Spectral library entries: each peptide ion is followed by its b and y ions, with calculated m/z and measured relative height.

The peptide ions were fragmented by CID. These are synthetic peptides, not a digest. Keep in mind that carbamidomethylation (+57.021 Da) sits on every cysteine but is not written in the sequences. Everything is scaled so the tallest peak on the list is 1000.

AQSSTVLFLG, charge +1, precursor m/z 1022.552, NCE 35
(548.344 20) y5, (574.283 70) b6, (649.392 10) y6, (687.367 120) b7, (823.456 30) y8, (834.436 460) b8, (947.520 1000) b9

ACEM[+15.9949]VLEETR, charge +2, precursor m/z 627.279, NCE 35
(232.075 170) b2, (276.167 290) y2, (361.118 100) b3, (373.706 10) y6²⁺, (405.209 510) y3, (508.153 170) b4, (511.745 100) y8²⁺, (534.252 1000) y4,
(591.760 310) y9²⁺, (607.221 460) b5, (647.336 980) y5, (720.305 500) b6, (746.404 400) y6, (849.348 320) b7, (893.440 380) y7, (978.391 230) b8,
(1022.482 840) y8, (1079.438 100) b9

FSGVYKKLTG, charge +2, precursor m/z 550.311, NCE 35
(177.087 90) y2, (235.108 210) b2, (273.684 190) y5²⁺, (290.171 20) y3, (292.129 180) b3, (341.682 20) b6²⁺, (355.216 70) y6²⁺, (391.198 120) b4,
(404.750 40) y7²⁺, (418.266 190) y4, (433.261 1000) y8²⁺, (462.271 110) b8²⁺, (476.777 810) y9²⁺, (512.795 440) b9²⁺, (682.356 30) b6, (709.424 830) y6,
(808.493 80) y7, (810.451 150) b7, (865.514 340) y8, (923.535 350) b8, (952.546 60) y9

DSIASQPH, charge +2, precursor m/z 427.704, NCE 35
(203.066 90) b2, (253.130 140) y2, (270.132 60) y5²⁺, (316.150 230) b3, (326.674 260) y6²⁺, (370.190 40) y7²⁺, (381.188 80) y3, (387.187 280) b4,
(468.220 470) y4, (474.219 60) b5, (539.257 1000) y5, (602.278 80) b6, (652.341 170) y6

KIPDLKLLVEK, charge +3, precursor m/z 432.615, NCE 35
(242.186 40) b2, (365.247 10) y6²⁺, (375.224 10) y3, (421.789 1000) y7²⁺, (454.266 240) b4, (488.308 20) y4, (527.829 130) y9²⁺, (584.371 40) y10²⁺,
(601.392 60) y5